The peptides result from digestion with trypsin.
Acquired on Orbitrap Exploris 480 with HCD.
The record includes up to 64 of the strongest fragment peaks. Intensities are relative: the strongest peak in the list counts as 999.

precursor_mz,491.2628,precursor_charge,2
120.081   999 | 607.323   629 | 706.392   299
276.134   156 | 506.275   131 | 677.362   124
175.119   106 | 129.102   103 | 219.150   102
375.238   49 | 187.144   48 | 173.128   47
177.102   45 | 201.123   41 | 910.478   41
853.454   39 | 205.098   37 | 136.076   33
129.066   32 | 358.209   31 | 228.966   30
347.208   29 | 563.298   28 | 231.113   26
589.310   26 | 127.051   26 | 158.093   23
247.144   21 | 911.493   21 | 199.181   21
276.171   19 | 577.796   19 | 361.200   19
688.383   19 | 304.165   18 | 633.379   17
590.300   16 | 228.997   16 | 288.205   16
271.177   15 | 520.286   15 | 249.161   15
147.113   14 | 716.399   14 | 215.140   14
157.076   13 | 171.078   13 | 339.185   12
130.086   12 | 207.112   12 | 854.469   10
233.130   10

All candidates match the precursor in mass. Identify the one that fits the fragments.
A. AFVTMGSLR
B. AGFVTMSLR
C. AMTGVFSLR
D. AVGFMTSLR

B (AGFVTMSLR).

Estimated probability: 99%
Peak annotations: 120.081 [immonium F]; 129.066 [b2]; 158.093 [y1-NH3]; 173.128 [internal VT-CO]; 175.119 [y1]; 177.102 [internal GF-CO]; 201.123 [internal VT]; 205.098 [internal GF]; 219.150 [internal FV-CO]; 247.144 [internal FV]; 271.177 [y2-NH3]; 276.134 [b3]; 288.205 [y2]; 304.165 [y5^2]; 358.209 [y3-NH3]; 375.238 [y3]; 506.275 [y4]; 589.310 [y5-H2O]; 590.300 [y5-NH3]; 607.323 [y5]; 688.383 [y6-H2O]; 706.392 [y6]; 853.454 [y7]; 910.478 [y8]